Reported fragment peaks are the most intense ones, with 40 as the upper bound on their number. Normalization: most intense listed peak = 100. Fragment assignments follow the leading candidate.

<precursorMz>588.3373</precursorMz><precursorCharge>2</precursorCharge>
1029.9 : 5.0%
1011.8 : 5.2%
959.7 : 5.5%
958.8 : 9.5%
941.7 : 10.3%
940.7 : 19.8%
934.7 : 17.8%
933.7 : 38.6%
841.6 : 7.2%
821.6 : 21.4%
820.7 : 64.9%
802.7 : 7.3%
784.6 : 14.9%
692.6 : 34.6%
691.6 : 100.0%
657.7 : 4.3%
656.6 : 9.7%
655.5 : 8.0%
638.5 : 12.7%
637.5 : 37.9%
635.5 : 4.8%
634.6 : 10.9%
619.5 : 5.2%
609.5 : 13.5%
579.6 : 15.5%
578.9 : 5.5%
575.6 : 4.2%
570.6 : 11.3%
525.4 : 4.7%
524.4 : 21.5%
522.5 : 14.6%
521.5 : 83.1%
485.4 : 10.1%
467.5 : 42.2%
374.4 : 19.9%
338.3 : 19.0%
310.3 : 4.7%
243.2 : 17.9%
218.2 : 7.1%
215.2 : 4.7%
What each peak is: 215.2 -> a2; 218.2 -> y2; 243.2 -> b2; 338.3 -> b3-H2O; 374.4 -> y4; 467.5 -> y9^2+ or b4-H2O; 485.4 -> b4; 521.5 -> y5; 522.5 -> y5 isotope; 524.4 -> b5-H2O; 525.4 -> b5-H2O isotope; 579.6 -> precursor-H2O^2+; 634.6 -> y6; 635.5 -> y6 isotope; 637.5 -> b6-H2O; 638.5 -> b6-H2O isotope; 655.5 -> b6; 691.6 -> y7; 692.6 -> y7 isotope; 784.6 -> b7-H2O; 820.7 -> y8; 821.6 -> y8 isotope; 841.6 -> b8-H2O; 933.7 -> y9; 934.7 -> y9 isotope; 940.7 -> b9-H2O; 941.7 -> b9-H2O isotope; 958.8 -> b9; 959.7 -> b9 isotope; 1011.8 -> b10-H2O
Call: ELLEGIFGVAK
Chance of being right: 0.99
Mods: none | Mass error: +0.2 ppm | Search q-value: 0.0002 | Protein match: aspartate carbamoyltransferase (SELMODRAFT_129301, D8T0T6) | Location: 20-30 | Species: Selaginella moellendorffii | Neutral mass: 1174.660 Da | Residues the ladder does not order: E1-L2, G8-V9, A10-K11

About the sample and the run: organism=Selaginella moellendorffii. Sample details: run type: fraction series; material: green tissue; extract: native protein extract, size exclusion chromatography; fraction: SEC fraction 23. enzyme=trypsin. The instrument used was Orbitrap Fusion Lumos. Expect fragment mass errors of up to 0.5 m/z.